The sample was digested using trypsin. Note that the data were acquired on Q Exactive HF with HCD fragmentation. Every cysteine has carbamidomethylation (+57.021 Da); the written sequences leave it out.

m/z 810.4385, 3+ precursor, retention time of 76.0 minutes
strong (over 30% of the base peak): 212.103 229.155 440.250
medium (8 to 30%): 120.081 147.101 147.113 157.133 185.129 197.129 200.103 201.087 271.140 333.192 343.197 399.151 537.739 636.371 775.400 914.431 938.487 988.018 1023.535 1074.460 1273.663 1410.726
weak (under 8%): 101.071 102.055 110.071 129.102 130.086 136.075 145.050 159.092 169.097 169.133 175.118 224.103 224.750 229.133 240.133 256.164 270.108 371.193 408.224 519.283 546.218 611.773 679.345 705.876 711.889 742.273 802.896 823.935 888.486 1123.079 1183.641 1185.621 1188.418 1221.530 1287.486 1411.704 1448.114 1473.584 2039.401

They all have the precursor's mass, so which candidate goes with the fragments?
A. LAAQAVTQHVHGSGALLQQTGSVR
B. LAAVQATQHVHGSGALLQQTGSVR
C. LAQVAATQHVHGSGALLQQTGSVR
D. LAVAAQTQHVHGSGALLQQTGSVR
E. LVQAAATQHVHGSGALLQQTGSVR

A fits best. Matched b and y ion counts: 15 for A, 13 for B, 12 for C, 12 for D and 10 for E.

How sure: confident
Labelled peaks: b2+ at 185.129 | a2+ at 157.133 | y18++ at 938.487 | y20++ at 1023.535 | y14+ at 1410.726 | y19++ at 988.018 | y13+ at 1273.663 | int(AAQ) at 271.140 | y7+ at 775.400 | b15-NH3+ at 1411.704 | y8+ at 888.486 | immonium H at 110.071 | b3+ at 256.164 | y1+ at 175.118 | y22++ at 1123.079 | b14++ at 679.345 | y16++ at 823.935 | y14++ at 705.876 | immonium Q at 101.071 | y5+ at 519.283